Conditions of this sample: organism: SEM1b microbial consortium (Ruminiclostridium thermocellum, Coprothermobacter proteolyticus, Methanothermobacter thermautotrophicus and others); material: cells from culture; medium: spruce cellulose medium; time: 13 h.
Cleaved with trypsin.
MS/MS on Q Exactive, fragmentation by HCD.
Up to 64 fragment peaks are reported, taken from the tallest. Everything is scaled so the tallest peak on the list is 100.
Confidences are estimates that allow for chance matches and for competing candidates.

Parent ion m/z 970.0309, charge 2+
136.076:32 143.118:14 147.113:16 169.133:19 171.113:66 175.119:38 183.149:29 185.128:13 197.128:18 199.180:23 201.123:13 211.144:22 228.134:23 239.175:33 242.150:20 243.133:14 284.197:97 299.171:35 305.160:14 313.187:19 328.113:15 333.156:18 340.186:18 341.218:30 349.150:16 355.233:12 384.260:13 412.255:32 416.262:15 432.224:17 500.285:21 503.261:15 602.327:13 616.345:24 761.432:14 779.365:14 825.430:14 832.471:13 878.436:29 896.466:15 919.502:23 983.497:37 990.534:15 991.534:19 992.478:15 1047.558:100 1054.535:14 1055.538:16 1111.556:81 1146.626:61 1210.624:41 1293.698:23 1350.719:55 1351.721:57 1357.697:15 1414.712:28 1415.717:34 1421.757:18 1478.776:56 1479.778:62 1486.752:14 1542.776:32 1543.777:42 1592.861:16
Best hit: VAIIGAGFVGASAAFTM(ox)ALR (high)
PTMs: oxidation on M17; Formula: C88H143N23O24S; Precursor mass error: +3.9 ppm; Matched intensity: 68%; Taxon: Acetivibrio thermocellus; Neutral mass: 1938.047 Da
Explained peaks:
143.12: a2
171.11: b2
175.12: y1
228.13: int VGA
242.15: int IGA
284.20: b3
299.17: int IGAG
333.16: int GAGF
355.23: int AIIG
761.43: y7-CH4SO
825.43: y7
832.47: y8-CH4SO
896.47: y8
919.50: y9-CH4SO
983.50: y9
990.53: y10-CH4SO
991.53: y10-CH4SO isotope
1047.56: y11-CH4SO
1054.54: y10
1055.54: y10 isotope
1111.56: y11
1146.63: y12-CH4SO
1210.62: y12
1293.70: y13-CH4SO
1350.72: y14-CH4SO
1351.72: y14-CH4SO isotope
1357.70: y13
1414.71: y14
1415.72: y14 isotope
1421.76: y15-CH4SO
1478.78: y16-CH4SO
1479.78: y16-CH4SO isotope
1542.78: y16
1543.78: y16 isotope